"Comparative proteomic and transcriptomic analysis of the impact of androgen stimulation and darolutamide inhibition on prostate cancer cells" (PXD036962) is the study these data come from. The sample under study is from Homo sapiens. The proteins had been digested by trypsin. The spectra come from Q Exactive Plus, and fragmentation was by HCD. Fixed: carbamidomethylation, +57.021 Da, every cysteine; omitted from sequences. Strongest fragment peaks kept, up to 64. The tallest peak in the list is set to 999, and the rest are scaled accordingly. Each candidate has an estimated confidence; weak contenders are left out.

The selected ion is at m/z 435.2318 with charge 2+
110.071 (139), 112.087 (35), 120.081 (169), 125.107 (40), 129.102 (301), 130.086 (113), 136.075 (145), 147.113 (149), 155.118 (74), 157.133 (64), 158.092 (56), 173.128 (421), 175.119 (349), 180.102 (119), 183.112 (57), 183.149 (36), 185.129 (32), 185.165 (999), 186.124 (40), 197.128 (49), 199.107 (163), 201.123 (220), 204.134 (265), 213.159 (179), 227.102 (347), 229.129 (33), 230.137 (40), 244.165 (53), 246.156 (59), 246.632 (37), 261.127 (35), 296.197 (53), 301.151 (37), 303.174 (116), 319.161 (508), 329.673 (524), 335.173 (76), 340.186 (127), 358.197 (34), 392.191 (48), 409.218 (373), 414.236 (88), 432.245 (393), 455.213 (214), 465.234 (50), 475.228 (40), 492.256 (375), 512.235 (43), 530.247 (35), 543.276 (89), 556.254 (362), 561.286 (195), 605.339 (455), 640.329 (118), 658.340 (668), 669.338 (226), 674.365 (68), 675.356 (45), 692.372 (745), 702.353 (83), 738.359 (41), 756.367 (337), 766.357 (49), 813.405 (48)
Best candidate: LSLM[Oxidation]YAR (confidence 0.99)
Modified residues: oxidation on M4; Mass error: +1.6 ppm; Matched intensity: 40%; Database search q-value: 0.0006; Source protein: DNA-dependent protein kinase catalytic subunit (PRKDC, P78527); Protein positions: 2739-2745
Fragment annotation:
mz,ion
112.09,R-17 immonium
136.08,Y immonium
158.09,y1-17
173.13,a2
175.12,y1
183.11,b2-18
201.12,b2
229.13,y2-17
246.16,y2
296.20,b3-18
303.17,y5-64^2
335.17,y5^2
392.19,y3-17
409.22,y3
492.26,y4-64
556.25,y4
605.34,y5-64
669.34,y5
692.37,y6-64
738.36,y6-18
756.37,y6